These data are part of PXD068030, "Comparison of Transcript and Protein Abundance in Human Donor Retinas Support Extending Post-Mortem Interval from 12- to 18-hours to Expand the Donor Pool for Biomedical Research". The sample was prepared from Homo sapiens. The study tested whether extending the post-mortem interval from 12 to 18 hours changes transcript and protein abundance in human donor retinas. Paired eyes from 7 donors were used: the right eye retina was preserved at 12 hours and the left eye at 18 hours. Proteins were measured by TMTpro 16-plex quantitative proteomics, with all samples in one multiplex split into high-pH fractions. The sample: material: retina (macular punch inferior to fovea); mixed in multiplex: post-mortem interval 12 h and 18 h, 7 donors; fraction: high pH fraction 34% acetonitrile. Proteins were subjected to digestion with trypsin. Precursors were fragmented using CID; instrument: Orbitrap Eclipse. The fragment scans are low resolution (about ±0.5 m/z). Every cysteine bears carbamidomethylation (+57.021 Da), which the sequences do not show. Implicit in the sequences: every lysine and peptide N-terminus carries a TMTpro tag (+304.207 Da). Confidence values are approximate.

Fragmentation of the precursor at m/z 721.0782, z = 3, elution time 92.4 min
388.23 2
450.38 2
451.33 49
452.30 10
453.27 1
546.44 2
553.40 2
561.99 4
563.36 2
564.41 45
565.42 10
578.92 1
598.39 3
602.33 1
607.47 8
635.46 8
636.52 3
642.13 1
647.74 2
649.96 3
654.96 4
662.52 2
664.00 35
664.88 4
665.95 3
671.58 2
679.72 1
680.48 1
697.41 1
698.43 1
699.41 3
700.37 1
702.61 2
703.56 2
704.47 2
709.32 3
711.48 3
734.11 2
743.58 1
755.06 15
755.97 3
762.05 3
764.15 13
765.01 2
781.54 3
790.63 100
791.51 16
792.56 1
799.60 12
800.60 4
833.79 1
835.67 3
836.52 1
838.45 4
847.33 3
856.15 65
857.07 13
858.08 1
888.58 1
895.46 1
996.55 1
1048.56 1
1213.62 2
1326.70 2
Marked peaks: 451.33 -> y1 +K | 564.41 -> y2 +L | 635.46 -> y3 +A | 835.67 -> y5 +LS | 553.40 -> b2 +FT | 838.45 -> b5 +N[+0.9840]GL | 996.55 -> b7 +GT | 1213.62 -> b9 +CG | 607.47 -> b9²⁺ | 1326.70 -> b10 +L | 664.00 -> b10²⁺ | 764.15 -> b12²⁺ +LS | 799.60 -> b13²⁺ +A | 856.15 -> b14²⁺ +L | 546.44 -> y2-H2O | 704.47 -> y4-H2O | 598.39 -> b9-H2O²⁺ | 654.96 -> b10-H2O²⁺ | 711.48 -> b11-H2O²⁺ | 755.06 -> b12-H2O²⁺ | 790.63 -> b13-H2O²⁺ | 565.42 -> y2 iso1 | 636.52 -> y3 iso1 | 836.52 -> y5 iso1
What it could be:
1) FTN[+0.9840]GLGTCGLLSALK: 95%
PTMs: deamidation on N3 | Formula: C84[13C]14H163N19[15N]4O28S | Theoretical neutral mass: 2160.2110 Da | Mass error: +0.8 ppm | Share of listed intensity explained: 77% | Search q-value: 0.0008 | Source protein: Conserved oligomeric Golgi complex subunit 7 (COG7, P83436) | Protein positions: 412-426 | Taxon: Homo sapiens | Observed mass: 2160.213 Da | Stretches of unproven order: F1-T2, N3-L5, G6-T7, C8-G9, L11-S12